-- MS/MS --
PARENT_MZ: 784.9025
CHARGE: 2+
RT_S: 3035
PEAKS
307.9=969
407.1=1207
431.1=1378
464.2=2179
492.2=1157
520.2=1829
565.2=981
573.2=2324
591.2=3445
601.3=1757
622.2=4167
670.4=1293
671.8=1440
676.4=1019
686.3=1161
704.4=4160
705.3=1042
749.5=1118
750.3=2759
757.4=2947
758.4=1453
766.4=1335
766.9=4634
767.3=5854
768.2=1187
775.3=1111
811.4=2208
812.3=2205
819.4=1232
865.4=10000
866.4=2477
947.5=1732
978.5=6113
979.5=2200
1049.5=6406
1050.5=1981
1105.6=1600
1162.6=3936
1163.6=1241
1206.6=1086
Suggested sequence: SGYVLAIDQGTTSTR
Estimated probability: 0.90
Monoisotopic mass: 1567.7842 Da
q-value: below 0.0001
Measured neutral mass: 1567.790 Da
Annotation: y4 = 464.2; y5 = 565.2; y6 = 622.2; y7 = 750.3; y8 = 865.4; y9 = 978.5; y10 = 1049.5; y11 = 1162.6; b4 = 407.1; b5 = 520.2; b6 = 591.2; b7 = 704.4; b8 = 819.4; b9 = 947.5; b11 = 1105.6; b12 = 1206.6; b6-H2O = 573.2; b7-H2O = 686.3; a5 = 492.2; a7 = 676.4; b7 M+1 = 705.3; y8 M+1 = 866.4; y9 M+1 = 979.5; y10 M+1 = 1050.5; y11 M+1 = 1163.6

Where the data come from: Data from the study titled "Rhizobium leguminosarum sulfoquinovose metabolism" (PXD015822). Species: Rhizobium cf. leguminosarum. Whole-cell lysates in SDS buffer, acetone precipitation, urea/thiourea resuspension, TCEP reduction, chloroacetamide alkylation, overnight trypsin digestion, C18 StageTip cleanup; label-free DDA on LTQ Orbitrap Elite. Protease: trypsin. Acquired on LTQ Orbitrap Elite with CID. Fragments were measured at unit resolution, so match them within 0.5 m/z.